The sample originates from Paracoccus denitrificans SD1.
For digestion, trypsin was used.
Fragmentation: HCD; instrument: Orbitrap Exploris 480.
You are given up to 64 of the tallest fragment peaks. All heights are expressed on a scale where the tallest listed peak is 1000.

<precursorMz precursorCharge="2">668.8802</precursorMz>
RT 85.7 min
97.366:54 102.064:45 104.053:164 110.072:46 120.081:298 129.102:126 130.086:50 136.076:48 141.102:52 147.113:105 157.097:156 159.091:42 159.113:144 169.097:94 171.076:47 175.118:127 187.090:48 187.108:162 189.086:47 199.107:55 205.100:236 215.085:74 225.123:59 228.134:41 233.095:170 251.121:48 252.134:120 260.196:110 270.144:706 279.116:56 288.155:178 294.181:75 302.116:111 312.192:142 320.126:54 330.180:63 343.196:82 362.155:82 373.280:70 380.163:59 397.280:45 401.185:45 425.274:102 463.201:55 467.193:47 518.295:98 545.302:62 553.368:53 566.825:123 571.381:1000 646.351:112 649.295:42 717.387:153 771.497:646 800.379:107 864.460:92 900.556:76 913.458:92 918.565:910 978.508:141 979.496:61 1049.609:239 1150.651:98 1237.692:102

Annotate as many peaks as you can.
y5 571.381
y8 918.565
b3-H2O 270.144
y7 771.497
imm F 120.081
y9 1049.609
TM-CO internal 205.100
b3 288.155
TM internal 233.095
imm M 104.053
b2 187.108
a2 159.113
PTI internal 312.192
y1-H2O 129.102
y10-H2O^2+ 566.825
STM-H2O internal 302.116
y2 260.196
y1 147.113
y11 1237.692
PTIL internal 425.274
y10 1150.651
b2-H2O 169.097
TMF-H2O internal 362.155
y8-H2O 900.556
PTI-H2O internal 294.181
TM-H2O internal 215.085
y3 373.280
TMF internal 380.163
MF internal 279.116
PT internal 199.107
STM internal 320.126
y5-H2O 553.368
y1-NH3 130.086
MF-CO internal 251.121
STMF internal 467.193
ST internal 189.086
ST-H2O internal 171.076
b4-H2O 401.185
b6-H2O 649.295

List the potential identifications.
  VSTMFTVPTILK (confidence 99%)